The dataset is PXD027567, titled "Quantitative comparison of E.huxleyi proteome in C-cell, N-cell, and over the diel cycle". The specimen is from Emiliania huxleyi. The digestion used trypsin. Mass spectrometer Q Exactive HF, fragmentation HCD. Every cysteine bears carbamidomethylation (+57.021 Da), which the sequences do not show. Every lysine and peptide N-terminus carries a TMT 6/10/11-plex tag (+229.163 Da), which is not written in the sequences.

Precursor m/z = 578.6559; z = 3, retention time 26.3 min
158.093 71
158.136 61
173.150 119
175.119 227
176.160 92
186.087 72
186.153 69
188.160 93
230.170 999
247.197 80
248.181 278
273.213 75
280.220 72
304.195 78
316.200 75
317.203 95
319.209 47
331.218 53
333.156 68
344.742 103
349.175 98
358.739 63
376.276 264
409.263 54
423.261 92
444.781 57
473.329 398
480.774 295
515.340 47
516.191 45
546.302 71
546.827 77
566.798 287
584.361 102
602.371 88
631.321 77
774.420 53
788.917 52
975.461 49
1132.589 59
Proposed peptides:
* KEEDGDEPK	0.99
Modifications: only the fixed ones | Calculated mass: 1732.9452 Da | Bonds covered: 6 of 8 | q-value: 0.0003 | Residues the ladder does not order: K1-E2, G5-D6
Assigned peaks: 230.170 [tag ion] | 358.739 [b2^2+] | 376.276 [y1] | 423.261 [b3^2+] | 473.329 [y2] | 480.774 [b4^2+] | 566.798 [b6^2+] | 584.361 [y3-H2O] | 602.371 [y3] | 631.321 [b7^2+] | 774.420 [y5] | 1132.589 [b6]